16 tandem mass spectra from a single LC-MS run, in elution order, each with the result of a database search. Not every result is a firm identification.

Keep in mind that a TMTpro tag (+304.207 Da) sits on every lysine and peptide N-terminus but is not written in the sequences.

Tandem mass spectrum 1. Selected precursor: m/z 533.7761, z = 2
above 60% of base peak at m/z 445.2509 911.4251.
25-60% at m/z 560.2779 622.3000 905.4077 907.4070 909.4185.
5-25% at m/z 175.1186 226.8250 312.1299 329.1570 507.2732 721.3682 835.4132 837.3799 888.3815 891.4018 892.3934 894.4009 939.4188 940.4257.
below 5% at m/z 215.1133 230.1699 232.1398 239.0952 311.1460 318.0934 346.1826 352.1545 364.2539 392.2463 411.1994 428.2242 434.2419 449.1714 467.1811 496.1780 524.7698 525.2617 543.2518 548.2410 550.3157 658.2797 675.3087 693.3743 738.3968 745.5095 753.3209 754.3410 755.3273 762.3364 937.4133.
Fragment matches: {"175.1186": "y1", "232.1398": "y2", "346.1826": "y3", "445.2509": "y4", "560.2779": "y5", "675.3087": "y6", "392.2463": "b1", "507.2732": "b2", "622.3000": "b3", "721.3682": "b4", "835.4132": "b5", "215.1133": "y2-NH3", "329.1570": "y3-NH3", "428.2242": "y4-NH3", "543.2518": "y5-NH3", "658.2797": "y6-NH3", "364.2539": "a1", "693.3743": "a4", "524.7698": "prec-H2O++", "525.2617": "prec-NH3++"}
Sequences that fit:
* SDDVNGR: firm
Formula: C36[13C]7H72N12[15N]2O17
Precursor error: +0.1 ppm

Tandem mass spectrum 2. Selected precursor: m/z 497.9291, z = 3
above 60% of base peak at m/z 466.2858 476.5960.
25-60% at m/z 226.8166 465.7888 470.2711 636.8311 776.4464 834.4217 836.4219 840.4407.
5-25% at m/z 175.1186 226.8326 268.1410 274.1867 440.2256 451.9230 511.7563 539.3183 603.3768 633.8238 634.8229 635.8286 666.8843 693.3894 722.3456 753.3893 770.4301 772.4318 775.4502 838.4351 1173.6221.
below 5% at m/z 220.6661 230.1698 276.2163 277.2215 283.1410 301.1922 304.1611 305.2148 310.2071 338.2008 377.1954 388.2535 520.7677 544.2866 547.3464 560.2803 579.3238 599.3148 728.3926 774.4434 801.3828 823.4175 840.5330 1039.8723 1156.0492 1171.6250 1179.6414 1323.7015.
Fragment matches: {"175.1186": "y1", "470.2711": "y4", "599.3148": "y5", "753.3893": "y7", "377.1954": "y7++", "520.7677": "y9++", "511.7563": "b6++", "560.2803": "b7++", "476.5960": "prec-CH4SO+++", "305.2148": "cleaved tag"}
Sequences that fit:
* M[+15.9949]MRPGEPPTR: fair
* MM[+15.9949]RPGEPPTR: speculative
The site of the modification is ambiguous.

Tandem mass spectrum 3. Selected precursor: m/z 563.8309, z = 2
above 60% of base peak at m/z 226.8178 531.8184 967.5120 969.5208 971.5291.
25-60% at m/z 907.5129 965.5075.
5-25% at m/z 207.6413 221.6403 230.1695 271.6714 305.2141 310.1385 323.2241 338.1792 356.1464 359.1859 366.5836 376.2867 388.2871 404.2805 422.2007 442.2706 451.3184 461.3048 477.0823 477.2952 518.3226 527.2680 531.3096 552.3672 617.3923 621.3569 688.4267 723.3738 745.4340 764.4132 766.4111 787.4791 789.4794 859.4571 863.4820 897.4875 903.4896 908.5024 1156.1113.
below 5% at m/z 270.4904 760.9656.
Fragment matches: {"338.1792": "y2", "723.3738": "y7", "404.2805": "b1", "461.3048": "b2", "518.3226": "b3", "617.3923": "b4", "688.4267": "b5", "789.4794": "b6", "422.2007": "y3-NH3", "376.2867": "a1", "305.2141": "cleaved tag"}
Sequences that fit:
* VGGVATYR: good
Formula: C44[13C]7H84N12[15N]2O14
Precursor error: +0.5 ppm

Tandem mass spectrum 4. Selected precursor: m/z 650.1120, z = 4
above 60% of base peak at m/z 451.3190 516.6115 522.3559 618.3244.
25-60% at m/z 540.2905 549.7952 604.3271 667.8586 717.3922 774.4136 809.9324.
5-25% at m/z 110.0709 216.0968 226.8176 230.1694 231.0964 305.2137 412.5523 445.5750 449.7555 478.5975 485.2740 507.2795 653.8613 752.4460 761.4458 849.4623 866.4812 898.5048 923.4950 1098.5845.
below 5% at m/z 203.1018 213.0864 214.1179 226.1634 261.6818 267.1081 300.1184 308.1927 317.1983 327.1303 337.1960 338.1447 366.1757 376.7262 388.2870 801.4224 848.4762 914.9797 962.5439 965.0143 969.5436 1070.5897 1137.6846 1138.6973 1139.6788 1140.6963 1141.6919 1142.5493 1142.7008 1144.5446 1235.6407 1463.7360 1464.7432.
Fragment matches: {"451.3190": "y1", "226.1634": "y1++", "522.3559": "y2", "261.6818": "y2++", "752.4460": "y4", "376.7262": "y4++", "866.4812": "y5", "761.4458": "b4", "898.5048": "b5", "449.7555": "b5++", "969.5436": "b6", "485.2740": "b6++", "1098.5845": "b7", "549.7952": "b7++", "1235.6407": "b8", "618.3244": "b8++", "412.5523": "b8+++", "667.8586": "b9++", "445.5750": "b9+++", "717.3922": "b10++", "478.5975": "b10+++", "774.4136": "b11++", "516.6115": "b11+++", "809.9324": "b12++", "540.2905": "b12+++", "923.4950": "b14++", "317.1983": "y3-H2O++", "848.4762": "y5-H2O", "849.4623": "y5-NH3", "962.5439": "y6-NH3", "801.4224": "b12-NH3++", "914.9797": "b14-NH3++", "965.0143": "b15-H2O++", "1070.5897": "a7", "203.1018": "internal TE-CO", "213.0864": "internal TE-H2O", "214.1179": "internal VN", "216.0968": "internal NT", "231.0964": "internal TE", "267.1081": "internal EH", "338.1447": "internal HAE", "366.1757": "internal EHV", "110.0709": "imm. H", "305.2137": "cleaved tag"}
Sequences that fit:
* QVTQHAEHVVNALNTEAK: firm
Formula: C100[13C]14H187N29[15N]4O35
Precursor error: -1.1 ppm

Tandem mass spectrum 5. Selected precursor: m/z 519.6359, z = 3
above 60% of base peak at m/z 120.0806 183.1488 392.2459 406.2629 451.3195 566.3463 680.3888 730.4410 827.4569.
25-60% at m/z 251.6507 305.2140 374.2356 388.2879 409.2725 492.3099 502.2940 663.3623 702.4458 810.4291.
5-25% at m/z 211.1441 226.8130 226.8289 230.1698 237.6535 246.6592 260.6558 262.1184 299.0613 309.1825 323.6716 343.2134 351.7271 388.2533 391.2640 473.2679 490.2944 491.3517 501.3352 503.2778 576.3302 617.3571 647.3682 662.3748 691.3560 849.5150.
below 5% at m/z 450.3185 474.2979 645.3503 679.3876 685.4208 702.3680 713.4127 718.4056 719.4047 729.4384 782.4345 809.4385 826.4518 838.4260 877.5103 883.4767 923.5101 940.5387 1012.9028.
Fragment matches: {"451.3195": "y1", "566.3463": "y2", "680.3888": "y3", "827.4569": "y4", "940.5387": "y5", "392.2459": "b1", "617.3571": "b3", "730.4410": "b4", "877.5103": "b5", "662.3748": "y3-H2O", "663.3623": "y3-NH3", "810.4291": "y4-NH3", "923.5101": "y5-NH3", "502.2940": "b2-H2O", "503.2778": "b2-NH3", "713.4127": "b4-NH3", "492.3099": "a2", "702.4458": "a4", "849.5150": "a5", "183.1488": "internal PI-CO", "211.1441": "internal PI", "262.1184": "internal FN", "120.0806": "imm. F", "305.2140": "cleaved tag"}
Sequences that fit:
* SQPIFNDK: firm
Formula: C58[13C]14H115N13[15N]4O20
Precursor error: +0.2 ppm

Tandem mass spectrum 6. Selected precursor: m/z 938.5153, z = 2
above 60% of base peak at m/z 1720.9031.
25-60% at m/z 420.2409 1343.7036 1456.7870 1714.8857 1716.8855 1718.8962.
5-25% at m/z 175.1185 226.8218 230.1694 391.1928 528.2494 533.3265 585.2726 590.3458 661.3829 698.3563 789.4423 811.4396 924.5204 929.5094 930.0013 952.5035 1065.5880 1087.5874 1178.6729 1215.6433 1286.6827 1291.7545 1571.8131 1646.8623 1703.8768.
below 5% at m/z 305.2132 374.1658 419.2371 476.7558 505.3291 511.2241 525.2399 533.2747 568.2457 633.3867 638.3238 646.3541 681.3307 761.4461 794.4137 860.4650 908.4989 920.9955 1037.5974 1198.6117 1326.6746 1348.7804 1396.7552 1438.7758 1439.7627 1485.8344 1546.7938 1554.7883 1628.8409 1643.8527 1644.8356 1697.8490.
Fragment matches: {"175.1185": "y1", "391.1928": "y3", "528.2494": "y4", "585.2726": "y5", "698.3563": "y6", "811.4396": "y7", "924.5204": "y8", "1087.5874": "y9", "1215.6433": "y10", "1286.6827": "y11", "1343.7036": "y12", "1456.7870": "y13", "420.2409": "b1", "533.3265": "b2", "590.3458": "b3", "661.3829": "b4", "789.4423": "b5", "952.5035": "b6", "1065.5880": "b7", "1178.6729": "b8", "1291.7545": "b9", "1348.7804": "b10", "1485.8344": "b11", "374.1658": "y3-NH3", "511.2241": "y4-NH3", "568.2457": "y5-NH3", "681.3307": "y6-NH3", "794.4137": "y7-NH3", "1198.6117": "y10-NH3", "1326.6746": "y12-NH3", "1438.7758": "y13-H2O", "1439.7627": "y13-NH3", "505.3291": "a2", "633.3867": "a4", "761.4461": "a5", "1037.5974": "a7", "929.5094": "prec-H2O++", "930.0013": "prec-NH3++", "305.2132": "cleaved tag"}
Sequences that fit:
* DIGAQYIIIGHSER: firm
Formula: C77[13C]7H135N21[15N]2O25
Precursor error: -0.8 ppm

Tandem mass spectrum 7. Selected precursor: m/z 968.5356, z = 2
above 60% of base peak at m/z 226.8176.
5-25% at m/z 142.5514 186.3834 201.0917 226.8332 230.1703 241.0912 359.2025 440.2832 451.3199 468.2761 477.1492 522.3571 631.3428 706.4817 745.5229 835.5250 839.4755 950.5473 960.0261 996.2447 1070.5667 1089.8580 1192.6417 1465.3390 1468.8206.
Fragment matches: {"451.3199": "y1", "522.3571": "y2", "706.4817": "y4", "835.5250": "y5", "950.5473": "y6", "1192.6417": "y9", "1468.8206": "y11", "468.2761": "b1", "631.3428": "b2", "440.2832": "a1", "960.0261": "prec-NH3++"}
Sequences that fit:
* YYLGNADEIAAK: firm
Formula: C76[13C]14H140N16[15N]4O26
Precursor error: -1.7 ppm

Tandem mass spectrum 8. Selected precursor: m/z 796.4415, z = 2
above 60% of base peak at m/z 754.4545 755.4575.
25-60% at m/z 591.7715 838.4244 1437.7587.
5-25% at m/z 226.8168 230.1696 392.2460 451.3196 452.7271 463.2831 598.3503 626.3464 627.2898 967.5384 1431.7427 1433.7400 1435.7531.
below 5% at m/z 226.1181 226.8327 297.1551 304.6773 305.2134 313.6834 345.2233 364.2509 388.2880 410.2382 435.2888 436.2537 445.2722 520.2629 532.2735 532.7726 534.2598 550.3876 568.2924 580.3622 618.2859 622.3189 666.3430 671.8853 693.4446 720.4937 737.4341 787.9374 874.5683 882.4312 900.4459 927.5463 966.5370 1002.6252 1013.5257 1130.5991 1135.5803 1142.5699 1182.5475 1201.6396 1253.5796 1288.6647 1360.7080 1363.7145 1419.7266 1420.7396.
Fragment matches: {"345.2233": "y3", "754.4545": "y7", "966.5370": "y9", "392.2460": "b1", "463.2831": "b2", "626.3464": "b3", "838.4244": "b5", "737.4341": "y7-NH3", "445.2722": "b2-H2O", "364.2509": "a1", "435.2888": "a2", "598.3503": "a3", "297.1551": "internal PQA", "410.2382": "internal PQAL", "622.3189": "internal PDPQAL", "305.2134": "cleaved tag"}
Sequences that fit:
* SAYPDPQALIGR: good
Formula: C65[13C]7H115N17[15N]2O21
Precursor error: -0.4 ppm

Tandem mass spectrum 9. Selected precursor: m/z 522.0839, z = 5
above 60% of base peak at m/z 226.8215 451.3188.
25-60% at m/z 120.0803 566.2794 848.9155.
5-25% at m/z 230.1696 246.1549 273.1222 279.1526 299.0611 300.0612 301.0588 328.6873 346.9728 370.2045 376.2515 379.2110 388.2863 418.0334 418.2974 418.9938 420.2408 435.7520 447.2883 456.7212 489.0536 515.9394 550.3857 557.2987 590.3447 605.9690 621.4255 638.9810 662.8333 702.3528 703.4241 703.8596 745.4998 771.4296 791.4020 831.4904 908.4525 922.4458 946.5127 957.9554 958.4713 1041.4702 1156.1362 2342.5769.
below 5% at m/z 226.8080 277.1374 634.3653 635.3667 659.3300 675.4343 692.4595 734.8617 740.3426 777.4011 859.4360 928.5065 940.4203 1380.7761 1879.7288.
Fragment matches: {"451.3188": "y1", "550.3857": "y2", "621.4255": "y3", "692.4595": "y4", "420.2408": "b1", "557.2987": "b2", "279.1526": "b2++", "328.6873": "b3++", "379.2110": "b4++", "435.7520": "b5++", "662.8333": "b9++", "734.8617": "b11++", "791.4020": "b12++", "848.9155": "b13++", "566.2794": "b13+++", "922.4458": "b14++", "638.9810": "b15+++", "675.4343": "y4-NH3", "370.2045": "b4-H2O++", "120.0803": "imm. F"}
Sequences that fit:
* DHVTLGEMHSGLDFAAAVK: good
Formula: C103[13C]14H186N26[15N]4O34S
Precursor error: +0.4 ppm

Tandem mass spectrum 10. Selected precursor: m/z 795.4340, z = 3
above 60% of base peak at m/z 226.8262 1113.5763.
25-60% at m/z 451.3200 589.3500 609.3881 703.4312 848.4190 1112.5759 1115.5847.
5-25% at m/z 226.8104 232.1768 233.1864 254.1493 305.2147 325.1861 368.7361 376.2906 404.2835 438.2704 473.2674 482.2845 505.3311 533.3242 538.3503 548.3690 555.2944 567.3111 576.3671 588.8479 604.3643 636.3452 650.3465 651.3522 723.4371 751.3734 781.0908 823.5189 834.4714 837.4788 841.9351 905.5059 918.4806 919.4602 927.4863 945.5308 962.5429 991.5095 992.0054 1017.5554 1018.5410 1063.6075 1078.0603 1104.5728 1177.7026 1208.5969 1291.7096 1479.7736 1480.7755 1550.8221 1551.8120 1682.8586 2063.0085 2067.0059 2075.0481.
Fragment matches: {"451.3200": "y1", "368.7361": "y3++", "1063.6075": "y6", "588.8479": "y7++", "1291.7096": "y8", "1479.7736": "y10", "1550.8221": "y11", "404.2835": "b1", "533.3242": "b2", "604.3643": "b3", "703.4312": "b4", "834.4714": "b5", "905.5059": "b6", "962.5429": "b7", "1208.5969": "b9", "945.5308": "y5-NH3", "473.2674": "y5-NH3++", "376.2906": "a1", "505.3311": "a2", "576.3671": "a3", "305.2147": "cleaved tag", "1480.7755": "y10 isotope"}
Sequences that fit:
* VEAVMAGMDITPEREK: firm
Formula: C90[13C]14H176N22[15N]4O32S2
Precursor error: +2.7 ppm

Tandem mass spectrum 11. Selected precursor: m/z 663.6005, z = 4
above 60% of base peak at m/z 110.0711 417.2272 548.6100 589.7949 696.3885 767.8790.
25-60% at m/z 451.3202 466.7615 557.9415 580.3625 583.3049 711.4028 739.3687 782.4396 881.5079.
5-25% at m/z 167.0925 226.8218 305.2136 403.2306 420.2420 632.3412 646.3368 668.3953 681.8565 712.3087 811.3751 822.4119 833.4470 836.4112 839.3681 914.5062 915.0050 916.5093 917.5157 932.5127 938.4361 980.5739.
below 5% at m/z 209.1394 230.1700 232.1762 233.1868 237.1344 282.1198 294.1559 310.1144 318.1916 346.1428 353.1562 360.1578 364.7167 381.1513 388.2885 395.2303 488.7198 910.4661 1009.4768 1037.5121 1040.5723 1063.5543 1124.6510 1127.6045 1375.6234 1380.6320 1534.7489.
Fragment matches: {"451.3202": "y1", "580.3625": "y2", "711.4028": "y3", "782.4396": "y4", "881.5079": "y5", "980.5739": "y6", "420.2420": "b1", "583.3049": "b2", "696.3885": "b3", "833.4470": "b4", "417.2272": "b4++", "932.5127": "b5", "466.7615": "b5++", "1063.5543": "b6", "589.7949": "b7++", "646.3368": "b8++", "681.8565": "b9++", "739.3687": "b10++", "1534.7489": "b11", "767.8790": "b11++", "836.4112": "b12++", "557.9415": "b12+++", "914.5062": "b5-H2O", "668.3953": "a3", "209.1394": "internal HV-CO", "237.1344": "internal HV", "294.1559": "internal GHV", "310.1144": "internal DGH", "346.1428": "internal VMD", "360.1578": "internal MDL", "381.1513": "internal ADGH", "110.0711": "imm. H", "305.2136": "cleaved tag"}
Sequences that fit:
* DYIHVMDLADGHVVAMEK: firm
Formula: C105[13C]14H189N25[15N]4O34S2
Precursor error: -0.6 ppm

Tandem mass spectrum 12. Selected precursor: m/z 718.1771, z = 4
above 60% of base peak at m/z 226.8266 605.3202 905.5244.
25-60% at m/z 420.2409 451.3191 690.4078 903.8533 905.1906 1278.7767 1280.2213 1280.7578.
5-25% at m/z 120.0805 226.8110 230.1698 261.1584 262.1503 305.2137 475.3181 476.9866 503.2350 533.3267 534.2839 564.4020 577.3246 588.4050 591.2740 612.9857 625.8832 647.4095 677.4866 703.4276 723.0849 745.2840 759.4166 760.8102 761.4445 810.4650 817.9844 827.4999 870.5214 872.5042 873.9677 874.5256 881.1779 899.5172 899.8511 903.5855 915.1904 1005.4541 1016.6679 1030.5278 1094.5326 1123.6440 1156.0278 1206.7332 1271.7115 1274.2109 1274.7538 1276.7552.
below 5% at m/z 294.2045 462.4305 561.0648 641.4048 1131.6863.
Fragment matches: {"262.1503": "y2", "591.2740": "y5", "810.4650": "y12++", "723.0849": "y14+++", "475.3181": "b2", "588.4050": "b3", "703.4276": "b4", "625.8832": "b6++", "690.4078": "b7++", "761.4445": "b9++", "817.9844": "b10++", "874.5256": "b11++", "1131.6863": "b13-NH3++", "305.2137": "cleaved tag"}
Sequences that fit:
* GLIDKDEAAILVKAEESR: good
Formula: C108[13C]21H220N26[15N]6O39
Precursor error: +1.8 ppm

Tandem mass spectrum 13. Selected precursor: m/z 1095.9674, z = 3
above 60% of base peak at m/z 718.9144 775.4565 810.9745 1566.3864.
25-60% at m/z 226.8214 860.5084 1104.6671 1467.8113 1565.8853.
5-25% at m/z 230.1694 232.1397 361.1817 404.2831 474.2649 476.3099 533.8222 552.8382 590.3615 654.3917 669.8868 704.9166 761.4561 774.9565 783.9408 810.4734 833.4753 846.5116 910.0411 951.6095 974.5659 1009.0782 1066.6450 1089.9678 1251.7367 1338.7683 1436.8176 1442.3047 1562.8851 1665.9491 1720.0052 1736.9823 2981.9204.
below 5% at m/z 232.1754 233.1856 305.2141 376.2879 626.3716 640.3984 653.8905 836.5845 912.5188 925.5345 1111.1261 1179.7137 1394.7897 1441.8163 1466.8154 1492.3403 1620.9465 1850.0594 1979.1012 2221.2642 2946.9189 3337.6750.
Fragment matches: {"232.1397": "y2", "361.1817": "y3", "474.2649": "y4", "1104.6671": "y7", "552.8382": "y7++", "1251.7367": "y8", "626.3716": "y8++", "1338.7683": "y9", "669.8868": "y9++", "1467.8113": "y10", "783.9408": "y11++", "1665.9491": "y12", "833.4753": "y12++", "1736.9823": "y13", "1850.0594": "y14", "925.5345": "y14++", "1979.1012": "y15", "1441.8163": "y20++", "404.2831": "b1", "836.5845": "b2", "951.6095": "b3", "476.3099": "b3++", "1066.6450": "b4", "533.8222": "b4++", "1179.7137": "b5", "590.3615": "b5++", "654.3917": "b6++", "1436.8176": "b7", "718.9144": "b7++", "775.4565": "b8++", "1620.9465": "b9", "810.9745": "b9++", "1720.0052": "b10", "860.5084": "b10++", "910.0411": "b11++", "974.5659": "b12++", "1009.0782": "b13-H2O++", "376.2879": "a1", "1089.9678": "prec-H2O+++", "305.2141": "cleaved tag"}
Sequences that fit:
* VKDDLQELAVVESFPTKIEGR: firm
Formula: C129[13C]21H248N30[15N]6O44
Precursor error: +0.1 ppm

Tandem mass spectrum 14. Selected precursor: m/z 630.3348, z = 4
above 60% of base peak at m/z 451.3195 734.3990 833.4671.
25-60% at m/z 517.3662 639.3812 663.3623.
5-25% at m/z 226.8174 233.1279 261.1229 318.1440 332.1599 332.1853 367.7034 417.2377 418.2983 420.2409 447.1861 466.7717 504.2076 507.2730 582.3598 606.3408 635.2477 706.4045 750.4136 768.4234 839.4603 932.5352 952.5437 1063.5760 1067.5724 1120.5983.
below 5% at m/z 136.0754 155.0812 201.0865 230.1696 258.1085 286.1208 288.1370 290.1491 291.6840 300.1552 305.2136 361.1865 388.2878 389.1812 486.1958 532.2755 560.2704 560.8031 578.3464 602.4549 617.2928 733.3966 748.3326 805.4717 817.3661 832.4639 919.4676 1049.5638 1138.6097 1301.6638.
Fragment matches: {"451.3195": "y1", "582.3598": "y2", "291.6840": "y2++", "639.3812": "y3", "768.4234": "y4", "839.4603": "y5", "952.5437": "y6", "1067.5724": "y7", "1138.6097": "y8", "1301.6638": "y9", "420.2409": "b1", "507.2730": "b2", "606.3408": "b3", "663.3623": "b4", "734.3990": "b5", "833.4671": "b6", "932.5352": "b7", "1063.5760": "b8", "1120.5983": "b9", "750.4136": "y4-H2O", "1049.5638": "y7-H2O", "560.8031": "y8-H2O++", "578.3464": "a3", "706.4045": "a5", "805.4717": "a6", "155.0812": "internal GP", "201.0865": "internal AE", "233.1279": "internal PY-CO", "258.1085": "internal AEG", "261.1229": "internal PY", "286.1208": "internal MGP", "288.1370": "internal VMG", "300.1552": "internal ADL", "318.1440": "internal GPY", "332.1599": "internal PYA", "389.1812": "internal GPYA", "447.1861": "internal PYAD", "560.2704": "internal PYADL", "136.0754": "imm. Y", "305.2136": "cleaved tag"}
Sequences that fit:
* DSVGAVVMGPYADLAEGMK: firm
Formula: C98[13C]14H182N22[15N]4O34S2
Precursor error: -0.1 ppm

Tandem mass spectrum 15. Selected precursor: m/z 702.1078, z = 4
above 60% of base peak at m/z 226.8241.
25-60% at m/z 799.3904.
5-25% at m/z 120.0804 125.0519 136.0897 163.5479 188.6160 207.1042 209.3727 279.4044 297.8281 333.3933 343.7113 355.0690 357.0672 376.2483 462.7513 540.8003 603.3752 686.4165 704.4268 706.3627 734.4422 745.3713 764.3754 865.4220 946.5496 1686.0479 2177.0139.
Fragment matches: {"540.8003": "y7++", "706.3627": "y10++", "799.3904": "y12++", "376.2483": "b1", "603.3752": "b3", "704.4268": "b4", "946.5496": "b6", "734.4422": "y4-NH3", "686.4165": "b4-H2O"}
Sequences that fit:
* ALNTLEMMADMAEVDDSGKR: good
Formula: C104[13C]14H199N27[15N]4O40S3
Precursor error: +0.6 ppm

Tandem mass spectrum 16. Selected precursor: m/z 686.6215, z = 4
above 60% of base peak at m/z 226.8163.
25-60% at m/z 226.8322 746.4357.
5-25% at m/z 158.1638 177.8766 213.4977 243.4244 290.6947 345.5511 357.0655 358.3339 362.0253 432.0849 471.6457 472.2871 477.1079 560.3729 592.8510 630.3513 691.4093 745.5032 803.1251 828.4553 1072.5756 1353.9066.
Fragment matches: {"472.2871": "y4", "828.4553": "y8", "1072.5756": "y10", "560.3729": "b3", "746.4357": "b5"}
Sequences that fit:
* ALAADPQVLLMDEPFGALDPVTR: tentative

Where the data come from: Enzyme: trypsin. Note that the instrument was Orbitrap Fusion Lumos.